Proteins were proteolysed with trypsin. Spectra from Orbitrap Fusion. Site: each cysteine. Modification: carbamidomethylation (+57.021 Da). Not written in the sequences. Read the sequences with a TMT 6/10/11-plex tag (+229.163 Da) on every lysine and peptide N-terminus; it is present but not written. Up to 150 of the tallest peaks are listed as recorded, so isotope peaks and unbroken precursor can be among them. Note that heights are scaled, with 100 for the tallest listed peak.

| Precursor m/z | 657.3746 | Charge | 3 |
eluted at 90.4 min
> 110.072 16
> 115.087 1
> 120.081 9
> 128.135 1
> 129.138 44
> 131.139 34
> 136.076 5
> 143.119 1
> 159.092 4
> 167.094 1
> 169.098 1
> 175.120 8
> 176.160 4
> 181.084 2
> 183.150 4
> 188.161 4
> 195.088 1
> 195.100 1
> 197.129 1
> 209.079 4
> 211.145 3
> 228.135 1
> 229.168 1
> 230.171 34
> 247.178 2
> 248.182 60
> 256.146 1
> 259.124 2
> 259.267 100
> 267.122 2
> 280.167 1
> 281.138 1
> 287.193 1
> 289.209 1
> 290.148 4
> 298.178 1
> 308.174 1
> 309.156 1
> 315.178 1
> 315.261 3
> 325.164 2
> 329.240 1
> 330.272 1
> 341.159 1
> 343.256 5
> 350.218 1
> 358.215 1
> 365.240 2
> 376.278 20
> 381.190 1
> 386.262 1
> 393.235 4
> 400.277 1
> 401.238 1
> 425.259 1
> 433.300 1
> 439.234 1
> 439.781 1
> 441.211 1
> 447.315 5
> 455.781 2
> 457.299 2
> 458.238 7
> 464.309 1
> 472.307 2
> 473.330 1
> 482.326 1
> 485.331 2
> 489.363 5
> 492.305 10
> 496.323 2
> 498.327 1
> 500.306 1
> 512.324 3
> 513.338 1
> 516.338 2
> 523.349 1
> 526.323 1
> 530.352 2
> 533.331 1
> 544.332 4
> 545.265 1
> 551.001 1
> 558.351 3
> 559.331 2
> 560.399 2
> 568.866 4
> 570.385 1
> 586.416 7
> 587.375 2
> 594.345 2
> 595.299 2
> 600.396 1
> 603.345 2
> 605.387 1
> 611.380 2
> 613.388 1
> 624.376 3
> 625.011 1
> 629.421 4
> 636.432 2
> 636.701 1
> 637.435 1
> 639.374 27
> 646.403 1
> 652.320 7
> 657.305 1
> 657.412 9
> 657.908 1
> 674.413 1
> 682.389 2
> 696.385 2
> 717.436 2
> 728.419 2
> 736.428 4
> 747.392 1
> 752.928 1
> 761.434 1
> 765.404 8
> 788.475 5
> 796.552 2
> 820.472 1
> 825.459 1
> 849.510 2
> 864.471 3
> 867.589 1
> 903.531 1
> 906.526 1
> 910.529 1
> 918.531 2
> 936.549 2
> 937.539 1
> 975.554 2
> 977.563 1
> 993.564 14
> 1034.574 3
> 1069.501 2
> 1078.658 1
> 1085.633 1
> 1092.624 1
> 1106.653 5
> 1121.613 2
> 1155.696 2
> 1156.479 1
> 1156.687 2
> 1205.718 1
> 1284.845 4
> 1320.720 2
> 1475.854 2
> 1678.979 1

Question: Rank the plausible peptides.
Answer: YVFPLSGLVIGHPADR (prob. 99%)

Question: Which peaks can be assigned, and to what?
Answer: 110.072 [imm. H], 120.081 [imm. F], 128.135 [tag reporter], 129.138 [tag reporter], 131.139 [tag reporter], 136.076 [imm. Y], 175.120 [y1], 230.171 [intact tag], 280.167 [int. PLS-H2O], 290.148 [y2], 298.178 [int. PLS], 308.174 [int. IGH], 358.215 [int. FPL], 365.240 [a1], 393.235 [b1], 441.211 [y4-NH3], 458.238 [y4], 464.309 [a2], 492.305 [b2], 595.299 [y5], 611.380 [a3], 639.374 [b3], 652.320 [y6], 736.428 [b4], 747.392 [y7-H2O], 765.404 [y7], 849.510 [b5], 864.471 [y8], 918.531 [b6-H2O], 936.549 [b6], 975.554 [b7-H2O], 977.563 [y9], 993.564 [b7], 1034.574 [y10], 1078.658 [a8], 1106.653 [b8], 1121.613 [y11], 1205.718 [b9]

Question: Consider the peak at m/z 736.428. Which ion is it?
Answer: m/z 736.428 represents b4, namely the first 4 residues (YVFP), charge 1+.

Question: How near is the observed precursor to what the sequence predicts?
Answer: The theoretical value, m/z 657.3736, yields a relative error of +1.6 ppm.

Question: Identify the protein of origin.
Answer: FMN reductase [NAD(P)H] (nfrA2, P94424), residues 154 to 169.

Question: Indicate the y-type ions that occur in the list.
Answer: y1, y2, y4, y5, y6, y7, y8, y9, y10 and y11.